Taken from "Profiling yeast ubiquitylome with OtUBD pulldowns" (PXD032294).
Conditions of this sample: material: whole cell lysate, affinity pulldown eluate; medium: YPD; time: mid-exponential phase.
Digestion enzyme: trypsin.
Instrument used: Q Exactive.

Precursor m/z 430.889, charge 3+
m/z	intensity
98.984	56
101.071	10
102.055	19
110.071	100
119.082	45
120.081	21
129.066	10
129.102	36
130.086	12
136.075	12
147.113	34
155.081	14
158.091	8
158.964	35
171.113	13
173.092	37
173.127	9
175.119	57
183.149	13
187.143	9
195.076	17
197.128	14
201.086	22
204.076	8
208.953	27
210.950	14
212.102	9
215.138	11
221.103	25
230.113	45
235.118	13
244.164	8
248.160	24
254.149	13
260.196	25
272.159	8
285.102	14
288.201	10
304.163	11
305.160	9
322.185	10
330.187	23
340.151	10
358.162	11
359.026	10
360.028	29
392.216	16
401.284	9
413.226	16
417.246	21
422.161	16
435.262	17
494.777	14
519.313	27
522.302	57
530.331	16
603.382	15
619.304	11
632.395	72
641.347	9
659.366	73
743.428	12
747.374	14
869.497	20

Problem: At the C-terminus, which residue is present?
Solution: Arginine, written R.

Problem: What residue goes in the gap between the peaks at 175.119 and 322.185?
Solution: Here the gap is 147.066, a match for phenylalanine (F) with its residue mass of 147.068.

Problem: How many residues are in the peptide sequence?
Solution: The peptide has 10 residues.

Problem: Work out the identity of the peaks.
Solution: y_1 (175.119), y_2 (322.185), y_4 (522.302), y_5 (659.366), y_5²⁺ (330.187), y_7 (869.497), b_2 (285.102), b_3 (422.161), y_1-NH3 (158.091), y_2-NH3 (305.160), y_5-H2O (641.347), y_8-H2O²⁺ (494.777), b_2-CH4SO (221.103), b_3-CH4SO (358.162), imm(H) (110.071), imm(F) (120.081)

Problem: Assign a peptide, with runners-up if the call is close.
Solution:
1. M[Oxidation]HHPLHSLFR - 0.99